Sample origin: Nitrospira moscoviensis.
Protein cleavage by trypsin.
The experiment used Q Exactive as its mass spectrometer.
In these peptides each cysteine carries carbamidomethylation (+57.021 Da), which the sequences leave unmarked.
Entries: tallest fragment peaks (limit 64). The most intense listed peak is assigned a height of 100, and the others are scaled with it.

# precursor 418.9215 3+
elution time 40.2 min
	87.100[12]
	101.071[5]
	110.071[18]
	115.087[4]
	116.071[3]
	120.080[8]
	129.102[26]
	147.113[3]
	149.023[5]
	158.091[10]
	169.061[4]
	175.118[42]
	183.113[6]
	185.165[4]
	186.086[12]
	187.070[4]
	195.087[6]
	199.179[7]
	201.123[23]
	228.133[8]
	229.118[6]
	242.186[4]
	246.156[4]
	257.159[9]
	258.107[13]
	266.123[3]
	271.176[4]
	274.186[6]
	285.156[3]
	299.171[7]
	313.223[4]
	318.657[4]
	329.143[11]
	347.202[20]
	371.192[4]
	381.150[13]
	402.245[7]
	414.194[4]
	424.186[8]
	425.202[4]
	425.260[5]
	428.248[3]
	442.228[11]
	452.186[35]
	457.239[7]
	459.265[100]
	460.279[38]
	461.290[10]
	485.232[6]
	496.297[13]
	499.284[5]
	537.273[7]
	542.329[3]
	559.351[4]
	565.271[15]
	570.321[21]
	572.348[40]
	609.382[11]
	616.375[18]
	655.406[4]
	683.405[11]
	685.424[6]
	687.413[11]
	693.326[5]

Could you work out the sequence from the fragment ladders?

Given a precursor m/z of 418.9215 and a charge of 3+, the neutral mass equals 1253.743 Da.

y ladder from the C-terminus, baseline water + proton = 19.018:
y1 175.118: +156.100 = R
y2 274.186: +99.068 = V
y3 402.245: +128.059 = Q
y4 459.265: +57.020 = G
y5 572.348: +113.083 = L/I
Last y -> MH+ (whole peptide): 682.40 = residues not identified by this step

b-ion ladder, read starting at the N-terminus, from a single proton (1.007):
b2 242.186: +241.179 = a gap (could be K + L/I, in either order)
b3 313.223: +71.037 = A
b4 428.248: +115.025 = D
b5 499.284: +71.036 = A
b6 570.321: +71.037 = A
b7 683.405: +113.084 = L/I

These singly charged ions give only part of the sequence: <241.179>ADAALLGQVR. Leu and Ile weigh the same, so both are written L.

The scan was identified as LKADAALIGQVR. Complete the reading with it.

Gap 241.179 -> LK (241.179)
Whole peptide: calculated 1253.746 Da, measured 1253.743.

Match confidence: 99%
What each peak is: 175.118 -> y(1); 274.186 -> y(2); 402.245 -> y(3); 459.265 -> y(4); 572.348 -> y(5); 242.186 -> b(2); 313.223 -> b(3); 428.248 -> b(4); 499.284 -> b(5); 570.321 -> b(6); 683.405 -> b(7); 158.091 -> y(1)-NH3; 257.159 -> y(2)-NH3; 542.329 -> a(6); 655.406 -> a(7); 258.107 -> int. ADA; 285.156 -> int. GQV; 299.171 -> int. IGQ; 329.143 -> int. ADAA; 371.192 -> int. DAAL; 101.071 -> imm Q
Further peaks fit a co-eluting peptide: HGADAIAGVITAR [z=3] - 195.087 -> b(2); 246.156 -> y(2); 266.123 -> b(3); 347.202 -> y(3); 381.150 -> b(4); 452.186 -> b(5); 559.351 -> y(5); 565.271 -> b(6); 616.375 -> y(6); 687.413 -> y(7); 693.326 -> b(8)